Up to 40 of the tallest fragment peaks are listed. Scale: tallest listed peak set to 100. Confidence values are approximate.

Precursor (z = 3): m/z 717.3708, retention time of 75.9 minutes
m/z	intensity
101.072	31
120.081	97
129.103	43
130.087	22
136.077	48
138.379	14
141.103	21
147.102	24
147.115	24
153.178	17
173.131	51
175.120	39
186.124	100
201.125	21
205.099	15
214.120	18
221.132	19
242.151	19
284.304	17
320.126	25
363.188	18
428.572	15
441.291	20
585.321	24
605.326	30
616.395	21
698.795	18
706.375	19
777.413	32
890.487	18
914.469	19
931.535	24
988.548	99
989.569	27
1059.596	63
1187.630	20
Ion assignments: 186.124 is a2 | 120.081 is immonium F | 129.103 is y1-18 | 777.413 is y7 | 605.326 is y5 | 320.126 is int. GDF | 147.115 is y1 | 130.087 is y1-17 | 706.375 is y6 | 890.487 is y8 | 363.188 is y3 | 214.120 is b2
Rank 1: NVGDFIKEDELLATIETDK (90%)
Formula: C94H152N22O35
Calculated monoisotopic mass: 2149.0790 Da
Precursor error: +5.4 ppm
Bond coverage: 7 of 18
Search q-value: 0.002
From protein: Dihydrolipoyllysine-residue succinyltransferase component of 2-oxoglutarate dehydrogenase complex, mitochondrial (KGD2, P19262)
Organism: Saccharomyces cerevisiae
Measured neutral mass: 2149.091 Da
Stretches of unproven order: N1-V2, G3-L11, I15-E16, T17-D18

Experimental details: Sample organism: Saccharomyces cerevisiae. Sample conditions: material: mitochondria; genotype: fmp40 deletion; method: Orbitrap Exploris 480, DDA positive mode. Cleaved with trypsin. Fragmentation mode: HCD.